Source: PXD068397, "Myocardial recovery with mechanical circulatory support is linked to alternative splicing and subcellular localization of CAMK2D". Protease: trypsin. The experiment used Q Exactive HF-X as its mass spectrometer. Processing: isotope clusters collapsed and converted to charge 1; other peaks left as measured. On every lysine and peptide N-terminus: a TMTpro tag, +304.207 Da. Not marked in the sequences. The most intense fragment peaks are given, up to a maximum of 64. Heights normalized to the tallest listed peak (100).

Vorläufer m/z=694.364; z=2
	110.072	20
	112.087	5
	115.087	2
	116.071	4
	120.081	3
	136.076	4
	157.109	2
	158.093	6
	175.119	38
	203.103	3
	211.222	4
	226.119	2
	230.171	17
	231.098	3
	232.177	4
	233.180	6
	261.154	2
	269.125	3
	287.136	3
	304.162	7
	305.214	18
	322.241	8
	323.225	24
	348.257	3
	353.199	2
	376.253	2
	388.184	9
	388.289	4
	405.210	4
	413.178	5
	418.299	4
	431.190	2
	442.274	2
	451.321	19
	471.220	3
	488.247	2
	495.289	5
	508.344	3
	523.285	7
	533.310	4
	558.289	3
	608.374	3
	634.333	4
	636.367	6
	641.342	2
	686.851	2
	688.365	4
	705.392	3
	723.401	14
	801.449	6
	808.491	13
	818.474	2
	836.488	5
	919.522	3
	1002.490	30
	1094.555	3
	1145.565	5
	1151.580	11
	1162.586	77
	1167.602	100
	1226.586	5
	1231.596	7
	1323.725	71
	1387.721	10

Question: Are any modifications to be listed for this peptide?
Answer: Yes, dioxidation on W1 and oxidation on M5.

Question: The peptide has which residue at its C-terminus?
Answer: Arginine [R].

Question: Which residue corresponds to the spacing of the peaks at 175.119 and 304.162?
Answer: Between the peaks lies a gap of 129.043, matching glutamate (E), for which the residue mass is 129.043.

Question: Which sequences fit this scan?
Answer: W[+31.9898]ISIM[+15.9949]TER, 0.90

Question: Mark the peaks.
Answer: 112.087 (immonium R-NH3), 157.109 (y1-H2O), 158.093 (y1-NH3), 175.119 (y1), 287.136 (y2-NH3), 304.162 (y2), 305.214 (tag ion), 388.184 (y3-NH3), 405.210 (y3), 488.247 (y4-CH4SO), 495.289 (a1), 523.285 (b1), 608.374 (a2), 636.367 (b2), 688.365 (y6-CH4SO), 705.392 (b3-H2O), 723.401 (b3), 801.449 (y7-CH4SO), 808.491 (a4), 818.474 (b4-H2O), 836.488 (b4), 919.522 (b5-CH4SO), 1387.721 (precursor)